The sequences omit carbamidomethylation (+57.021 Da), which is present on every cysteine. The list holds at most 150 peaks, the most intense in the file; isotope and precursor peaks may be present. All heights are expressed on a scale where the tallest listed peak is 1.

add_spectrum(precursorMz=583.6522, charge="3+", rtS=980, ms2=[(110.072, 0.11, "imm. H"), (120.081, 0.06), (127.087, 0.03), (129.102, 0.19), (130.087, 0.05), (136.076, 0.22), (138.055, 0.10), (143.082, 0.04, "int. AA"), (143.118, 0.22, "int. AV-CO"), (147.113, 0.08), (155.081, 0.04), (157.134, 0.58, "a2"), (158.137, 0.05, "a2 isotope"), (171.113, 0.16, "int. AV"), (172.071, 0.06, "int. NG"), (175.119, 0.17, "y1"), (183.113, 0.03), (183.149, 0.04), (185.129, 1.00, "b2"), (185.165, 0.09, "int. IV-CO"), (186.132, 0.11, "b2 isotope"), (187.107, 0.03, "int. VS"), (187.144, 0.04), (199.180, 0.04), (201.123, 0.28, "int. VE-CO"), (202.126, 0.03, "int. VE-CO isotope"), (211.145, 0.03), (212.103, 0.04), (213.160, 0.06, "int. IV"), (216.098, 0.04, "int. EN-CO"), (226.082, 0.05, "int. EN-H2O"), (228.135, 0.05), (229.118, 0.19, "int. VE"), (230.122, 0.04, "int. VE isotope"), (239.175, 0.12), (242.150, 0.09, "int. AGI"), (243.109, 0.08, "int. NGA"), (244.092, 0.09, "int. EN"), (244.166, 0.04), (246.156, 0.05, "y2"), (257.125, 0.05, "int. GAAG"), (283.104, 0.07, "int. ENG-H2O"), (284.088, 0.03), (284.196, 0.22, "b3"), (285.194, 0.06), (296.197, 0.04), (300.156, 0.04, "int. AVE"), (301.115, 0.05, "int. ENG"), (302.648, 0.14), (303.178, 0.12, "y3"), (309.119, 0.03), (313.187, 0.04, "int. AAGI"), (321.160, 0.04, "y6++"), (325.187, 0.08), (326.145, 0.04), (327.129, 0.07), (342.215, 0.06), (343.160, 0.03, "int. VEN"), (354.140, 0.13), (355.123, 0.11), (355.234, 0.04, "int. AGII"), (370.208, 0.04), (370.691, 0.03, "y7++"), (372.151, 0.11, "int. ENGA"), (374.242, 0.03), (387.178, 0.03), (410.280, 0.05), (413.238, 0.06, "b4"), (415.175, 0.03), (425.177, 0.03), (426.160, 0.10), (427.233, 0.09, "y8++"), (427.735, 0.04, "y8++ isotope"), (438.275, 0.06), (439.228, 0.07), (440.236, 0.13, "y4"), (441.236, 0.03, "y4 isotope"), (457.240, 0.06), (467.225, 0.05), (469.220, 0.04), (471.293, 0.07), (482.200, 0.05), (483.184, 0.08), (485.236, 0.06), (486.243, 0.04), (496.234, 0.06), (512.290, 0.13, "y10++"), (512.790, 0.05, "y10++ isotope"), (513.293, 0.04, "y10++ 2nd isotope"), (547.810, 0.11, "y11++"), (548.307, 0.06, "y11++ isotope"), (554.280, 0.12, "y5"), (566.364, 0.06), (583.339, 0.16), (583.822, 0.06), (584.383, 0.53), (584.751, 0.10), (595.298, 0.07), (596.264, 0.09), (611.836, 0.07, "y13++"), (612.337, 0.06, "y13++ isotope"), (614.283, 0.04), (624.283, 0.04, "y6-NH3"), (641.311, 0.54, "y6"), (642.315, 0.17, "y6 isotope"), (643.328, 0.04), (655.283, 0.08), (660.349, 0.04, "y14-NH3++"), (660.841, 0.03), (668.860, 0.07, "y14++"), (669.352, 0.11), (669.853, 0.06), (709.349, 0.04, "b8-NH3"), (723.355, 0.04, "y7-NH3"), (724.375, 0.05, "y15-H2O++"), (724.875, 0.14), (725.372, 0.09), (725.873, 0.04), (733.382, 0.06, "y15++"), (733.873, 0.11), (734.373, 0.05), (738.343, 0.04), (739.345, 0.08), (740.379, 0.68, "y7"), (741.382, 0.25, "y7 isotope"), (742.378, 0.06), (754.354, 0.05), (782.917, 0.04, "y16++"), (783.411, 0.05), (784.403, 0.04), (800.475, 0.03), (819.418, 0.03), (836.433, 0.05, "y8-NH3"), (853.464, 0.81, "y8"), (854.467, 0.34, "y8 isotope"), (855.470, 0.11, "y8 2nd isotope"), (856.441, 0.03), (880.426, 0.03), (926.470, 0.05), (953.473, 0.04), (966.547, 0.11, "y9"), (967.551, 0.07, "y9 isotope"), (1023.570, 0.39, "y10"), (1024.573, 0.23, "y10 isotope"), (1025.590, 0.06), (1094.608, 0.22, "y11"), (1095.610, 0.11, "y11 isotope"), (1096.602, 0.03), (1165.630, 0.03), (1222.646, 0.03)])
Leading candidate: LAVENGAAGIIVSNHGAR (0.99)
Mods: none
Elemental formula: C74H125N25O24
Precursor error: +1.1 ppm
Cleavages seen: 15 of 17
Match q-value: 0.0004
Measured neutral mass: 1747.935 Da

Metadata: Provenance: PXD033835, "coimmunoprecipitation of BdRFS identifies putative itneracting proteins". Taxon: Brachypodium distachyon. Conditions of this sample: material: leaf; health: healthy; extract: co-immunoprecipitation eluate, in-gel trypsin digest. The proteins were cleaved with trypsin. These are HCD spectra acquired on Q Exactive HF.